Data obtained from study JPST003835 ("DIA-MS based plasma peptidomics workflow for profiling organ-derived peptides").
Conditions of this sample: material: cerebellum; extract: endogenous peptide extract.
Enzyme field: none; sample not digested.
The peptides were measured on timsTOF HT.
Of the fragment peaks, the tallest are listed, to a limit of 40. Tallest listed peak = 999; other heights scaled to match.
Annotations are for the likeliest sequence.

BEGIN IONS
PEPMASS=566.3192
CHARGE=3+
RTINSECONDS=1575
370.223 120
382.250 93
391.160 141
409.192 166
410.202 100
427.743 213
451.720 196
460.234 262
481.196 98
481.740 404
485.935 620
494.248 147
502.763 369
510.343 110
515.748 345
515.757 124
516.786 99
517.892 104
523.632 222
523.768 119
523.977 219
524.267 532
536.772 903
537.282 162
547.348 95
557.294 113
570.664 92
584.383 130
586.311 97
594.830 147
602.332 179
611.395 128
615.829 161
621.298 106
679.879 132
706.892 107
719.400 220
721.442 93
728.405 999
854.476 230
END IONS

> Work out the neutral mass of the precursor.
In daltons, 1695.936, from (m/z − 1.00728) × 3.

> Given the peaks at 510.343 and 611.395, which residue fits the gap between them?
Gap of 101.052 observed, consistent with residue mass 101.048 for threonine (T).

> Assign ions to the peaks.
* 370.223 = y7++
* 382.250 = y3
* 427.743 = y8++
* 510.343 = y4
* 523.632 = y14+++
* 602.332 = int. PKTFQ
* 611.395 = y5
* 615.829 = y11++
* 679.879 = y12++
* 719.400 = y13-H2O++
* 721.442 = y7-H2O
* 728.405 = y13++
* 854.476 = y8

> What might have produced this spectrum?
{"GALPKTFQDGATKLLH": 0.99}